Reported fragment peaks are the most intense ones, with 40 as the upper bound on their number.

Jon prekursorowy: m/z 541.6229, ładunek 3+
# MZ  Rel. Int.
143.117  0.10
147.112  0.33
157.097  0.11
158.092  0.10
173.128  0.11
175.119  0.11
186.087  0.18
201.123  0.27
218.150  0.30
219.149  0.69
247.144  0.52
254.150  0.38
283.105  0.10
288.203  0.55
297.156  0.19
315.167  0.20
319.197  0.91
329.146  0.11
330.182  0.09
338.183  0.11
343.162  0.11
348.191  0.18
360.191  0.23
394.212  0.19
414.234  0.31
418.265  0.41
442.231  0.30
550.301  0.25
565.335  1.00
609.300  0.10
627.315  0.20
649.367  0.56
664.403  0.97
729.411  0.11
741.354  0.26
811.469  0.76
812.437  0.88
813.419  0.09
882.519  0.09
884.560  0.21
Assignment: VGN[Deamidated]GIGQNAFVFVTAK (95%)
Error: +0.3 ppm | Intensity explained: 67% | Protein match: Molybdopterin oxidoreductase (B9G79_10835, A0A1Z3N9A3) | Position in protein: 710-725 | Order not shown by the fragments: V1-G2, N3-G4, G6-Q7
Fragment matches: y1 = 147.112 | b2 = 157.097 | int(GQ-CO) = 158.092 | int(GQ) = 186.087 | y2-NH3 = 201.123 | y2 = 218.150 | int(FV-CO) = 219.149 | int(FV) = 247.144 | y3 = 319.197 | b4 = 329.146 | int(FVT-H2O) = 330.182 | int(GN[Deamidated]GI) = 343.162 | int(FVT) = 348.191 | int(FVF) = 394.212 | a5 = 414.234 | y4 = 418.265 | b5 = 442.231 | y5 = 565.335 | b7-H2O = 609.300 | b7 = 627.315 | y6 = 664.403 | b8 = 741.354 | y7 = 811.469 | y8 = 882.519

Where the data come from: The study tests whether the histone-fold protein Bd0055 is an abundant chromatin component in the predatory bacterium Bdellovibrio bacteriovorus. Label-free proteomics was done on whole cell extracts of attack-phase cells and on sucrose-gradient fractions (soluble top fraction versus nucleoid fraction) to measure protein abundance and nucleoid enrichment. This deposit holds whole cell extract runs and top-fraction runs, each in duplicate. Sample conditions: organism: Bdellovibrio bacteriovorus; material: cells; extract: whole cell extract; method: Q Exactive, HCD, 120 min gradient. The peptides result from digestion with trypsin. MS/MS fragmentation: HCD.